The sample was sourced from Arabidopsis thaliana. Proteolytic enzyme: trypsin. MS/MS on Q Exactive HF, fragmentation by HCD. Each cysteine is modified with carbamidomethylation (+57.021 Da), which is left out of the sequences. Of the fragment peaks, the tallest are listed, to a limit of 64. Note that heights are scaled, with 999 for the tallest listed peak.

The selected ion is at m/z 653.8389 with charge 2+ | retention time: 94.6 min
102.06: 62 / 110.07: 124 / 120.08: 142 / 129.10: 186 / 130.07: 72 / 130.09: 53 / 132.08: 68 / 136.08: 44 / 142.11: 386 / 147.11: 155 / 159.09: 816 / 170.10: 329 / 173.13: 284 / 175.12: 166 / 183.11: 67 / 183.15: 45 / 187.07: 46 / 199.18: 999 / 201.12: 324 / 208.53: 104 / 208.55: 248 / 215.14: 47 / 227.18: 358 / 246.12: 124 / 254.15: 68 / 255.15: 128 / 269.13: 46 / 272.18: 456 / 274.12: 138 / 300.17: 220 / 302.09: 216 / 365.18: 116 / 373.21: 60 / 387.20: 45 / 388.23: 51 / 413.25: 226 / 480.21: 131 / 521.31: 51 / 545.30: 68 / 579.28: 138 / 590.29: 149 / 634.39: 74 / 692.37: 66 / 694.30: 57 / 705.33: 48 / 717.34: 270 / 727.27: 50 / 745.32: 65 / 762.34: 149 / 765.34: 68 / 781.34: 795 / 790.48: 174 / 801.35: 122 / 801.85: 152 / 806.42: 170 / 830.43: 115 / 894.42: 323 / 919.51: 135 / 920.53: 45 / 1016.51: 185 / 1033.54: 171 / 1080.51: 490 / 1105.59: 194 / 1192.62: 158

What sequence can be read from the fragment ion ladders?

The precursor ion (m/z 653.8389, charge 2+) has a neutral mass of 1305.663 Da.

The y series is read from the C-terminus and starts from water plus a proton (19.018):
y1 147.11: +128.09 = K
y3 365.18: +218.07 = a gap consistent with A + M(+15.99), or M + S
y4 480.21: +115.03 = D
y5 579.28: +99.07 = V
y6 694.30: +115.02 = D
y7 781.34: +87.04 = S
y8 894.42: +113.08 = L/I
y9 1080.51: +186.09 = W
The last y ion falls 226.16 short of MH+, which corresponds to maybe L/I + L/I

The b-ion series, read from the N-terminus, with a start of 1.007 (one proton):
b2 227.18: +226.17 = maybe L/I + L/I
b3 413.25: +186.07 = W

What the steps support is [226.17 Da]WLSDVD[218.07 Da]K; they leave the rest open. Read L as L or I.

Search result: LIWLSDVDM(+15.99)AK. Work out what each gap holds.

226.17 Da is LI, whose residues add up to 226.168.
218.07 Da is M(+15.99)A, whose residues add up to 218.073.
The peptide's calculated mass is 1305.664 Da.

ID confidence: very high
Identified fragments:
147.11 y1 +K
365.18 y3 +M(+15.99)A
480.21 y4 +D
579.28 y5 +V
694.30 y6 +D
781.34 y7 +S
894.42 y8 +L
1080.51 y9 +W
227.18 b2 +LI
413.25 b3 +W
129.10 y1-18
130.09 y1-17
201.12 y2-17
717.34 y7-64
830.43 y8-64
1016.51 y9-64
199.18 a2
272.18 internal IW-28
300.17 internal IW
159.09 W immonium